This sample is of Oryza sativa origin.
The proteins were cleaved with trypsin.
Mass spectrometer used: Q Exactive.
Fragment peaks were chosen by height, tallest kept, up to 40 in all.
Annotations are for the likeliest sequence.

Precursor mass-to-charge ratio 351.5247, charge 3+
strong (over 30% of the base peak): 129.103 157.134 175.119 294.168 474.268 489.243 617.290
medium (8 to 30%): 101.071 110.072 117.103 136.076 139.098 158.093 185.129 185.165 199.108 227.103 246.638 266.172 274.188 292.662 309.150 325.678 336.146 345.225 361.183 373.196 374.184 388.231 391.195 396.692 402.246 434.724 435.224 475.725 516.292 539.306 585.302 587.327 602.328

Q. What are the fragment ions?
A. y1 at 175.119, y2 at 274.188, y3 at 402.246, y4 at 539.306, y7++ at 434.724, b2 at 185.129, y1-NH3 at 158.093, a2 at 157.134, imm. Q at 101.071, imm. H at 110.072, y7++ isotope at 435.224

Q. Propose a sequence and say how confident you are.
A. ALSNQHQVR 0.99

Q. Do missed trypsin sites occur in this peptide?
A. The peptide contains none.

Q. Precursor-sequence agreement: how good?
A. The calculated m/z equals 351.5247; accordingly, the error equals 0.0 ppm.

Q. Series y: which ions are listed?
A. y1, y2, y3, y4 and y7.